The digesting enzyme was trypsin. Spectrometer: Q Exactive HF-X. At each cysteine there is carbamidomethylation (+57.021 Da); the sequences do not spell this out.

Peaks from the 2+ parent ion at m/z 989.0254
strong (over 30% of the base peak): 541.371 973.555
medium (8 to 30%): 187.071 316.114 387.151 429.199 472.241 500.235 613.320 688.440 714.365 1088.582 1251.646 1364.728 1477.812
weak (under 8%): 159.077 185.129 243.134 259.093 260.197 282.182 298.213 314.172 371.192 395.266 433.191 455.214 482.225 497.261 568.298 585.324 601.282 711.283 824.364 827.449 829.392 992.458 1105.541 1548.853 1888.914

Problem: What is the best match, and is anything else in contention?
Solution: GEEIAILYDPGMFPALLK [0.99]

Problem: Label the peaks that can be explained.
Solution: a2 (159.077); int. IA (185.129); b2 (187.071); int. EI (243.134); int. EE (259.093); y2 (260.197); int. PAL (282.182); int. IAI (298.213); int. EIA (314.172); b3 (316.114); int. PALL (395.266); b4 (429.199); int. PGMF (433.191); a5 (472.241); b5-18 (482.225); b5 (500.235); y5 (541.371); a6 (585.324); int. PGMFPA (601.282); b6 (613.320); y6 (688.440); y9 (973.555); y10 (1088.582); y11 (1251.646); y12 (1364.728); y13 (1477.812); y14 (1548.853)